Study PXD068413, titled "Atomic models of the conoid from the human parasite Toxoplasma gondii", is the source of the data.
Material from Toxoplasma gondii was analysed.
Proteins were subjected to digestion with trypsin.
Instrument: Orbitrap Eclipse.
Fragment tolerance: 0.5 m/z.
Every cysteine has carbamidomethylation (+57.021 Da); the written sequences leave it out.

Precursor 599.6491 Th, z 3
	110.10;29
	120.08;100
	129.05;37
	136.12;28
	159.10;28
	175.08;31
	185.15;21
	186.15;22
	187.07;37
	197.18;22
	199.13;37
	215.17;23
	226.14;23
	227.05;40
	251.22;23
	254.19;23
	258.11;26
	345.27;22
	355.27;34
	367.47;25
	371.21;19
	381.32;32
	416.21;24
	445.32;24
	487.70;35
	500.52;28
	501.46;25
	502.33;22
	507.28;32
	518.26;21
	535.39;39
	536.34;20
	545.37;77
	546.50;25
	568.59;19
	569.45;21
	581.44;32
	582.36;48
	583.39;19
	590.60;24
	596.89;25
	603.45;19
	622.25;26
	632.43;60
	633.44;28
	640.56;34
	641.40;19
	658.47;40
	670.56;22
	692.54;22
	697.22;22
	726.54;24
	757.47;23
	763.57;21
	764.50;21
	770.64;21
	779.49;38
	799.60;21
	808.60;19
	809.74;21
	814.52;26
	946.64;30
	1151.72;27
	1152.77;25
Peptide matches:
1. ADALM[Oxidation]KPAGFFSSLLGR, 99%
Modifications: oxidation on M5
Formula: C81H129N21O23S
Calculated monoisotopic mass: 1795.9291 Da
Share of listed intensity explained: 37%
Protein's organism: Toxoplasma gondii
Order not shown by the fragments: A1-D2, P7-A8, G9-F10, L15-G16
What each peak is: 120.08: Imm-F; 159.10: a2; 175.08: y1; 187.07: b2; 215.17: y2-NH3; 258.11: b3; 345.27: y3; 371.21: b4; 518.26: b5; 545.37: y5; 546.50: y5 M+1; 632.43: y6; 633.44: y6 M+1; 640.56: y12++; 670.56: b13++; 770.64: y14++; 779.49: y7; 814.52: b8; 1151.72: y11; 1152.77: y11 M+1